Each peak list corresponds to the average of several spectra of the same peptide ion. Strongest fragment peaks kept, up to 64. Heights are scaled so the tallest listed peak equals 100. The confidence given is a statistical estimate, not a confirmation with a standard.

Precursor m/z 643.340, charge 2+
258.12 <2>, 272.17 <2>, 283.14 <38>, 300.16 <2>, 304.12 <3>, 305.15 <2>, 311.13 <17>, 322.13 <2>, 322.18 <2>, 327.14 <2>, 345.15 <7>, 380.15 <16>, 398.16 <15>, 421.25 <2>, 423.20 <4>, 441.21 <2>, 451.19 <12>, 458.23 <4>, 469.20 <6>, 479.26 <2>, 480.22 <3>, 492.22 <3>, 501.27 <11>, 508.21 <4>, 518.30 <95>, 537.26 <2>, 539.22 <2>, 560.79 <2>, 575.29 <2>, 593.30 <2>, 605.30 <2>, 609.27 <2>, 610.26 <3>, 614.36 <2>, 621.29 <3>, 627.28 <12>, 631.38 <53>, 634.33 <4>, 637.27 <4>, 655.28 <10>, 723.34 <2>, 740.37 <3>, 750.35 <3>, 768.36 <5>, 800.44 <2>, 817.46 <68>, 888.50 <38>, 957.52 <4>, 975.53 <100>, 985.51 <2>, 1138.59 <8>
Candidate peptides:
1. FYSAWIPVFR, confident, 99%
Modified residues: none | Calculated mass: 1284.6655 Da | Intensity explained: 95% | Backbone bonds with an ion: 8 of 9 | Stretches of unproven order: F9-R10
Explained peaks: 258.12 is internal AW; 272.17 is internal WI-CO; 283.14 is a2+; 300.16 is internal WI; 304.12 is internal YSA-H2O; 305.15 is y2-NH3+; 311.13 is b2+; 322.13 is internal YSA; 322.18 is y2+; 327.14 is internal SAW-H2O; 345.15 is internal SAW; 380.15 is b3-H2O+; 398.16 is b3+; 421.25 is y3+; 441.21 is a4+; 451.19 is b4-H2O+; 458.23 is internal SAWI; 469.20 is b4+; 479.26 is y8-H2O++; 501.27 is y4-NH3+; 508.21 is internal YSAW; 518.30 is y4+; 560.79 is y9-H2O++; 614.36 is y5-NH3+; 627.28 is a5+; 631.38 is y5+; 634.33 is prec-H2O++; 637.27 is b5-H2O+; 655.28 is b5+; 740.37 is a6+; 750.35 is b6-H2O+; 768.36 is b6+; 800.44 is y6-NH3+; 817.46 is y6+; 888.50 is y7+; 957.52 is y8-H2O+; 975.53 is y8+; 1138.59 is y9+

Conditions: The origin of the sample is Zea mays. The method of fragmentation was CID.